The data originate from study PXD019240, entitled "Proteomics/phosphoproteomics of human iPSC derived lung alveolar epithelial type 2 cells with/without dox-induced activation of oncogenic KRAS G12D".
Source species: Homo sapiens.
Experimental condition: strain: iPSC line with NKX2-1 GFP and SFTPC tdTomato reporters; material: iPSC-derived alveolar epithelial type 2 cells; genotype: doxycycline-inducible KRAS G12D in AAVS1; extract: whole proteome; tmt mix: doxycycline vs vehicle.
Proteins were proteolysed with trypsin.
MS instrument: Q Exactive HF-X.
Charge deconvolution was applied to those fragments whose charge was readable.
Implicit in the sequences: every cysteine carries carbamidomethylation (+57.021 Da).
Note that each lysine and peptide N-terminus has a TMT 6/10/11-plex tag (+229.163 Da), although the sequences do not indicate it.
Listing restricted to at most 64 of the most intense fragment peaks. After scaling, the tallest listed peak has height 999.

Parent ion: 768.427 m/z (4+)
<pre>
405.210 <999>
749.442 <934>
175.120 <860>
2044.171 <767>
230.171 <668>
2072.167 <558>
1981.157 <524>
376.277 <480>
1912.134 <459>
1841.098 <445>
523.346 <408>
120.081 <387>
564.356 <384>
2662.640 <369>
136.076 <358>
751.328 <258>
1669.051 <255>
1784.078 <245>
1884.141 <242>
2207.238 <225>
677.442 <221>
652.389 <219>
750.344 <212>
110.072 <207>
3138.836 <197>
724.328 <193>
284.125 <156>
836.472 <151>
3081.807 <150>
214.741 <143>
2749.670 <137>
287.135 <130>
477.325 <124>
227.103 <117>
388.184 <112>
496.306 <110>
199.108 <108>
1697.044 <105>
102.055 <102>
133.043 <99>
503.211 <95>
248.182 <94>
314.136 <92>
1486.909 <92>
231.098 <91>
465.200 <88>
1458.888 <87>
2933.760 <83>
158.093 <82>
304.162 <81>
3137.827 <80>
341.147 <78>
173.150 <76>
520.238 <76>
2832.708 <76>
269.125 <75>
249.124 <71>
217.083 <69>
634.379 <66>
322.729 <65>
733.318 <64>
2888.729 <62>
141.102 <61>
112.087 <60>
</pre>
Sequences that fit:
1. GKPVEKCPLSGACYSPEFK [near certain, 99%]
Mods: only the fixed ones
Chemical formula: C127[13C]16H228N28[15N]4O37S2
Calculated monoisotopic mass: 3069.6803 Da
Bond coverage: 12 of 18
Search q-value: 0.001
Taxon: Homo sapiens
Precursor neutral mass: 3069.679 Da
Order taken from the database: G1-K2, P3-C7, P8-L9
Ions assigned:
| m/z | ion |
|---|---|
| 749.442 | y4 |
| 2044.171 | a13 |
| 230.171 | intact tag |
| 2072.167 | b13 |
| 376.277 | y1 |
| 1912.134 | b12 |
| 1841.098 | b11 |
| 523.346 | y2 |
| 120.081 | imm F |
| 136.076 | imm Y |
| 1669.051 | a9 |
| 1784.078 | b10 |
| 1884.141 | a12 |
| 652.389 | y3 |
| 836.472 | y5 |
| 496.306 | b7³⁺ |
| 1697.044 | b9 |
| 102.055 | imm E |
| 133.043 | imm C(cam) |
| 314.136 | int(SPE) |
| 1486.909 | b7 |
| 634.379 | y3-H2O |
| 322.729 | b2²⁺ |